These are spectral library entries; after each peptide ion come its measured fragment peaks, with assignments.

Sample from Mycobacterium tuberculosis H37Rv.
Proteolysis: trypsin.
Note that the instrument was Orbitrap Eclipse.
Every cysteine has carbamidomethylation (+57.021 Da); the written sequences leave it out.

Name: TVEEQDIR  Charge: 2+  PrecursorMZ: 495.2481
124.040 191
127.087 90
129.102 425
130.086 160
141.066 863
147.113 248
157.134 74
158.092 275 y1-NH3
159.076 999
170.045 74
173.129 900 a2
175.119 280 y1
186.087 201
187.072 630
187.144 93
189.087 125
200.139 94
201.123 198 b2
217.082 176
218.150 902
226.082 74
244.093 76
270.109 75
283.104 82
288.203 446 y2
299.171 184
301.115 305
308.183 88
309.111 130
315.168 112
327.131 74
333.178 623
344.157 143
365.182 98
372.152 193
383.193 108
387.235 130
400.223 117
440.214 197
461.271 425
467.297 295
473.256 98
487.251 424
504.278 449
531.291 102 y4
556.328 73
574.355 479
600.334 318
617.360 373
645.391 339
655.315 143
657.366 142
660.330 174 y5
671.370 205
688.398 225
698.379 104
742.406 190
756.429 87
759.434 531
768.390 172
771.359 100 y6-H2O
785.411 319
789.370 774 y6
802.439 305
Match confidence: firm